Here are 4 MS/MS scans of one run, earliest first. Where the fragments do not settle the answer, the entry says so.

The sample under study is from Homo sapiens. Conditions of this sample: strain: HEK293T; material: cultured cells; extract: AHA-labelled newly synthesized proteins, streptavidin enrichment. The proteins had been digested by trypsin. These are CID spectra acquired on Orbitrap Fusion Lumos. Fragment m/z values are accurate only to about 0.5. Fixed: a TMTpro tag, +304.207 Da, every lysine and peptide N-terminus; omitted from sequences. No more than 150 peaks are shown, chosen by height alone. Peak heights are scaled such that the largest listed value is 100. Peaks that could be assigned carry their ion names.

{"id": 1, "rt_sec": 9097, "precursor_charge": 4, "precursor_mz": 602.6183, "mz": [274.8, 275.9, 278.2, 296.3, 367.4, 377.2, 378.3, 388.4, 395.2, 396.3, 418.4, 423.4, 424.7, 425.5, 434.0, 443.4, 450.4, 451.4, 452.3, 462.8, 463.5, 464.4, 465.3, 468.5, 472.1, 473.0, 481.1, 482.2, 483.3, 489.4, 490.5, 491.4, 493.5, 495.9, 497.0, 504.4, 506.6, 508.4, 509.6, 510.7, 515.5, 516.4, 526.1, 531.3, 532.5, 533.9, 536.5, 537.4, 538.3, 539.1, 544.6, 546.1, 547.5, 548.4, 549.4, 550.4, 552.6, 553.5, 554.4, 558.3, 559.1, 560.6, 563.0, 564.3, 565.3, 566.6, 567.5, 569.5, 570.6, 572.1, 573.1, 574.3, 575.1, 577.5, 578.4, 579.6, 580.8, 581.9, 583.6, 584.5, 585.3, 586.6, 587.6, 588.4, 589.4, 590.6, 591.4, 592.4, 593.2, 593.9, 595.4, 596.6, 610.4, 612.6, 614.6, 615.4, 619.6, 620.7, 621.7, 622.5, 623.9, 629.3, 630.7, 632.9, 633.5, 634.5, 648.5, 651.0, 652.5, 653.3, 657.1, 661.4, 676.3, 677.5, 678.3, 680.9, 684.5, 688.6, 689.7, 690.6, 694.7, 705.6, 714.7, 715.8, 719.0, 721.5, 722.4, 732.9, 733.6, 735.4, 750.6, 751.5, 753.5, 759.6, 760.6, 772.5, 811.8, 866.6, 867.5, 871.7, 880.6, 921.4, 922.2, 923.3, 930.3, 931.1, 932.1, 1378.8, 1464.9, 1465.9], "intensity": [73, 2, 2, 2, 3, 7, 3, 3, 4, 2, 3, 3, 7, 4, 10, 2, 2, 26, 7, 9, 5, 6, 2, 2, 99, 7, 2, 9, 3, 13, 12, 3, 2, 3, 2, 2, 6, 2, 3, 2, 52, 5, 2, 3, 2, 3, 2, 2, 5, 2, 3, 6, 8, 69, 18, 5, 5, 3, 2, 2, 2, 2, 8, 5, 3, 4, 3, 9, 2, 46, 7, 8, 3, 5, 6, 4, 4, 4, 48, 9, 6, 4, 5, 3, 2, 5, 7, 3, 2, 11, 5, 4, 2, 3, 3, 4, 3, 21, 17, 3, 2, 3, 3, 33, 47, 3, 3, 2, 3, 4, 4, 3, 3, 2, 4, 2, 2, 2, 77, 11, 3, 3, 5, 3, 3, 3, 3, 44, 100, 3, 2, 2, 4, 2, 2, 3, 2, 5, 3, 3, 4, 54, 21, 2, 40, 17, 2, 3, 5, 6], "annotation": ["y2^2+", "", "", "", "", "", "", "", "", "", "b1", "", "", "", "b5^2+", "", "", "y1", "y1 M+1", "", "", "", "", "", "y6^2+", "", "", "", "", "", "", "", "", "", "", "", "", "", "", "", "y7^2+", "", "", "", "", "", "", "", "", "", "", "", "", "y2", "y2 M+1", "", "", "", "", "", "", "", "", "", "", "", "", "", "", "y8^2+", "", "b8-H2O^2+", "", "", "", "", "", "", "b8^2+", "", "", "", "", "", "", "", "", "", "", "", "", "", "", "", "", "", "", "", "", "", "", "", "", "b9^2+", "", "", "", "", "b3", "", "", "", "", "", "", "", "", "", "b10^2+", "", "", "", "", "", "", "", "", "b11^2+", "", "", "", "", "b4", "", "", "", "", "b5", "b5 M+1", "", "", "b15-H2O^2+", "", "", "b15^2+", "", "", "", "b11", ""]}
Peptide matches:
* ISFTILDAVISPPTVPK with an M+1 precursor | very strong
Share of listed intensity explained: 51% | Precursor neutral mass: 2406.444 Da (M+1 peak) | Order not shown by the fragments: S2-F3, L6-A8, P12-V15

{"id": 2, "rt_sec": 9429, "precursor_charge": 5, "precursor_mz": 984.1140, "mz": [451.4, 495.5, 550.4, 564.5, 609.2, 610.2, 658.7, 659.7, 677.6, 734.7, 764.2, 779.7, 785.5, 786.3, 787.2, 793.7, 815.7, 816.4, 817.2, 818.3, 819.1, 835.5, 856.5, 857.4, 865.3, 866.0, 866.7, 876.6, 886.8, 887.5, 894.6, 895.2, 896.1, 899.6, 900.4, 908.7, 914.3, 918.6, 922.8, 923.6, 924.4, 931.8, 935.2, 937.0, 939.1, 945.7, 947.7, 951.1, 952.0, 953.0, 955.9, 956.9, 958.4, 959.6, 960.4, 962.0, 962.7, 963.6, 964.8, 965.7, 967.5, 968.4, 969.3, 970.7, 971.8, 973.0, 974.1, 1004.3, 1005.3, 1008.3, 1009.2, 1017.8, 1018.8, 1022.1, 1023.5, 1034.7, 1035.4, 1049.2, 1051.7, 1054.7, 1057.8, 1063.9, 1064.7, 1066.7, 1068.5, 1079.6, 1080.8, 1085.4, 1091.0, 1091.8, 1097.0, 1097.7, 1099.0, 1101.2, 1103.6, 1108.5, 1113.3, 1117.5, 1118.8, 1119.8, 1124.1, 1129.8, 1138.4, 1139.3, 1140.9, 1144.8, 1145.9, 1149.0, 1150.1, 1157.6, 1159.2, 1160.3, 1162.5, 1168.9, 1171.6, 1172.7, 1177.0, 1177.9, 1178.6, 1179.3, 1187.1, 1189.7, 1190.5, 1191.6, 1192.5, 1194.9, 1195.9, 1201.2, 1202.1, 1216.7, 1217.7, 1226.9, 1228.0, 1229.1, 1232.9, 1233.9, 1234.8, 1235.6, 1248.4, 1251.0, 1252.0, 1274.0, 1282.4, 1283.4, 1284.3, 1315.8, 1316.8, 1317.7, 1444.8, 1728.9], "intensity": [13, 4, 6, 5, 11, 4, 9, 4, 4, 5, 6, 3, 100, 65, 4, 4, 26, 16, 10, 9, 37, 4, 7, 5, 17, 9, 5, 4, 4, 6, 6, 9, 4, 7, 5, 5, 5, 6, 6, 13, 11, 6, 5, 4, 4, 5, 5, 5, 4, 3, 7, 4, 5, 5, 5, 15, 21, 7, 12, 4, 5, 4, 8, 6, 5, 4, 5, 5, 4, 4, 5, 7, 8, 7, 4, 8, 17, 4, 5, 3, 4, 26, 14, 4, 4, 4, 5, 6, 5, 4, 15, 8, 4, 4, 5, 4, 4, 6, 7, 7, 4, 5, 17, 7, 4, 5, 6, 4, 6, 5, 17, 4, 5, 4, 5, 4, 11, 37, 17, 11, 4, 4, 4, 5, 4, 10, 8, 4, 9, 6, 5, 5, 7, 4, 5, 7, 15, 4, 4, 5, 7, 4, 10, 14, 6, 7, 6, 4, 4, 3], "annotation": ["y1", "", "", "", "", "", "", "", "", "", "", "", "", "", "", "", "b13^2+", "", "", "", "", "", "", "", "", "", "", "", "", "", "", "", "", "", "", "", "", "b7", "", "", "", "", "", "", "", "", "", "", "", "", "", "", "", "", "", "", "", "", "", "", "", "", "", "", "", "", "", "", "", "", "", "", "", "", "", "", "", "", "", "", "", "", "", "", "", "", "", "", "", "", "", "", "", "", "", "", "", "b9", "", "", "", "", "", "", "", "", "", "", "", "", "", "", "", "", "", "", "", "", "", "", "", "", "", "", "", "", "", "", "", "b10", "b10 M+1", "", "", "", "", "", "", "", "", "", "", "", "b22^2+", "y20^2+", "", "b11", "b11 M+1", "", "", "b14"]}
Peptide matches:
* GSTPEAAAQVVQWVSFADSDIVPPASTWVFPTLGIM[Oxidation]HHNK with an M+1 precursor | very weak
* GSTPEAAAQVVQWVSFADSDIVPPASTWVFPTLGIM[Oxidation]HHN[Deamidated]K | very weak
* GSTPEAAAQVVQWVSFADSDIVPPASTWVFPTLGIMH[Oxidation]HNK with an M+1 precursor | very weak
* GSTPEAAAQVVQWVSFADSDIVPPASTWVFPTLGIMHH[Oxidation]NK with an M+1 precursor | very weak
Precursor neutral mass: 4915.534 Da (M+1 peak)

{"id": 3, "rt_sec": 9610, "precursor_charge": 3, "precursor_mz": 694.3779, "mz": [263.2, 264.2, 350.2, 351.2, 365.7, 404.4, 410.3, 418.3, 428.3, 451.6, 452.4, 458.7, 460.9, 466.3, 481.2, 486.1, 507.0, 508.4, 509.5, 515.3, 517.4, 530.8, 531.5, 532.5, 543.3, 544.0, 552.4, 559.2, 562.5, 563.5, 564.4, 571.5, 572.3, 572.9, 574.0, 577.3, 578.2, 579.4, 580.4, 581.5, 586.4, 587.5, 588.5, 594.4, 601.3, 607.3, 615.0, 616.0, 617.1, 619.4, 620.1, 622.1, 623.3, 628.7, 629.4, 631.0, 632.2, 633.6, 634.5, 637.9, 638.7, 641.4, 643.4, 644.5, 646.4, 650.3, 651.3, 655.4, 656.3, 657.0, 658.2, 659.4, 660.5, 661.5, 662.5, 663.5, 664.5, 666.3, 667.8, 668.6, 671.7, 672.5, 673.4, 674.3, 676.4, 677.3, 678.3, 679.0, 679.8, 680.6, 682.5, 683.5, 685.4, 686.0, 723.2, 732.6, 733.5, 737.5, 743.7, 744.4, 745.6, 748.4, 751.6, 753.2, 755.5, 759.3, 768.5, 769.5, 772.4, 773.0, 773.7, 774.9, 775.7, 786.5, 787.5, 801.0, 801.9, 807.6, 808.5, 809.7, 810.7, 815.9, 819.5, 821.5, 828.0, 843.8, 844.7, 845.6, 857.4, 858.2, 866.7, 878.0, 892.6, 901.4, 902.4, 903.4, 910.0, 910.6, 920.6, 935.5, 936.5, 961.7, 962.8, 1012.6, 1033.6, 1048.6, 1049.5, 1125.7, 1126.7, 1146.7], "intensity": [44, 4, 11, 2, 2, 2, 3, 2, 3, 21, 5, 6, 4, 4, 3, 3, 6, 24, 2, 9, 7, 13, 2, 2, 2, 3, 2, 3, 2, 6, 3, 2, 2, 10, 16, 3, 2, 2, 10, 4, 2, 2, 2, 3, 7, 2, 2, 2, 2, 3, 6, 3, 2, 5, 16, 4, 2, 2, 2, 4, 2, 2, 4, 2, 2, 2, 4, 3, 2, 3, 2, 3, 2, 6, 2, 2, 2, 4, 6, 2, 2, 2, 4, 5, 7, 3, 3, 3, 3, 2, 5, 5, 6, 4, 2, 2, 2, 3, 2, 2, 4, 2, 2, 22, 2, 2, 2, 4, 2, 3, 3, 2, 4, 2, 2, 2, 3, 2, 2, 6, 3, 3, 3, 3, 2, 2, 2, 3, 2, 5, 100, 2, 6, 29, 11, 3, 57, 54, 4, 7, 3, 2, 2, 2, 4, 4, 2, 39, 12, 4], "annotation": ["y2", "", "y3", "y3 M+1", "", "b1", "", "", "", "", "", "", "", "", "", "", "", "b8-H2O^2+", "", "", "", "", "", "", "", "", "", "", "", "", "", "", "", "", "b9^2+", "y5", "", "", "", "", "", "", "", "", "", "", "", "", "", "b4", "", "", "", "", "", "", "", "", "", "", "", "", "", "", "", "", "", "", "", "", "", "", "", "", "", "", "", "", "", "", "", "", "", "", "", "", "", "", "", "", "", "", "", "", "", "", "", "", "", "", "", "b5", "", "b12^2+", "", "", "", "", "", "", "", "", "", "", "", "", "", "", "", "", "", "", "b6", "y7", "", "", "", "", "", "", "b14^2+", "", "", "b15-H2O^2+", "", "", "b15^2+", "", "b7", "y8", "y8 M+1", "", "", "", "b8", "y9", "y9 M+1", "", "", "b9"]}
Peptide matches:
* VGASEATLLNMLNISPF | strong
Share of listed intensity explained: 39% | Precursor neutral mass: 2080.112 Da | Specificity: one end was not made by the enzyme | Order not shown by the fragments: G2-S4, M11-L12, N13-I14, P16-F17

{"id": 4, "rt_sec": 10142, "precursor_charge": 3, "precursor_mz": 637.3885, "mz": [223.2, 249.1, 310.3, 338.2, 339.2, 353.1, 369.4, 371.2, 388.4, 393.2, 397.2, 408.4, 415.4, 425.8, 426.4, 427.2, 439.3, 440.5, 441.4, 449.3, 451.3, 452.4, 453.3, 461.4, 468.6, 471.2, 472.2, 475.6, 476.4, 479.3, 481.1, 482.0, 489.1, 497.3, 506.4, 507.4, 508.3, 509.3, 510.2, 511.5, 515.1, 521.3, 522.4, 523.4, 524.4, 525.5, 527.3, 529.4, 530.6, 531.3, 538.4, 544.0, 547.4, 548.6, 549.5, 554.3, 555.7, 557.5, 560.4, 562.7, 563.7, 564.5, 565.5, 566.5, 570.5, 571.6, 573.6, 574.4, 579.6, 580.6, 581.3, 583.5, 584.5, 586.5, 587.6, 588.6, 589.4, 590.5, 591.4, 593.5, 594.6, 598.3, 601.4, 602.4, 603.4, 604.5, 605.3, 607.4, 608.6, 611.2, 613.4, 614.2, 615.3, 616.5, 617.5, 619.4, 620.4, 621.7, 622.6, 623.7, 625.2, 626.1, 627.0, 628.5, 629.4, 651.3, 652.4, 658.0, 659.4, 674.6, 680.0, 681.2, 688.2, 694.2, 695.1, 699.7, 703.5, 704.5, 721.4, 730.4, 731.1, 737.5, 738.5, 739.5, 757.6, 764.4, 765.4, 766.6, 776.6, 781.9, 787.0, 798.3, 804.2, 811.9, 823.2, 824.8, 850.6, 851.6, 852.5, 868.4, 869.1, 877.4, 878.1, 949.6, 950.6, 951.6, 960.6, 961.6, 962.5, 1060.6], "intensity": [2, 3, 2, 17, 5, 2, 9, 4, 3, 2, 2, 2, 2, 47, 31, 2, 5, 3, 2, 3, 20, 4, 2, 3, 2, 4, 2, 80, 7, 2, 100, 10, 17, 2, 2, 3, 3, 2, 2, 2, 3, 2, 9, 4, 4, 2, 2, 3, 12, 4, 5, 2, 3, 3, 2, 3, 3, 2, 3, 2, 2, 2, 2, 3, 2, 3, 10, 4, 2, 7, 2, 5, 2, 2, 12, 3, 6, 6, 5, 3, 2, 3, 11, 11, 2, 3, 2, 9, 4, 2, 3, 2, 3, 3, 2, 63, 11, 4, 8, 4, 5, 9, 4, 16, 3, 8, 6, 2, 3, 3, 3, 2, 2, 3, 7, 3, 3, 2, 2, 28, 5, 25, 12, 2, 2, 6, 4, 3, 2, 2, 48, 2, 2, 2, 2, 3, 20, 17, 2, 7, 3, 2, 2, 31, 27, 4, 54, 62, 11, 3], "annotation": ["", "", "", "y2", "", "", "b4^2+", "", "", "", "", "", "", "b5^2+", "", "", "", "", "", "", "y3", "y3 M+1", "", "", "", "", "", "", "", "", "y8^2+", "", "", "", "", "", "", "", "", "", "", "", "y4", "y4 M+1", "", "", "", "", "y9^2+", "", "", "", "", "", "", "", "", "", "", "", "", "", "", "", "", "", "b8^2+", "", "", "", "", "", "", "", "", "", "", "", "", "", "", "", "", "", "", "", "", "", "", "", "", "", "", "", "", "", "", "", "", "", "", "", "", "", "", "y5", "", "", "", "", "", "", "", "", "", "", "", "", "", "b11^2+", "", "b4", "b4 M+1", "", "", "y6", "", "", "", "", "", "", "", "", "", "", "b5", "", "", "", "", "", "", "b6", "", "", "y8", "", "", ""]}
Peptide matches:
* TLAFLVPVLEALYR with an M+1 precursor | very strong
Share of listed intensity explained: 34% | Precursor neutral mass: 1909.144 Da (M+1 peak) | Order not shown by the fragments: T1-F4, P7-V8, Y13-R14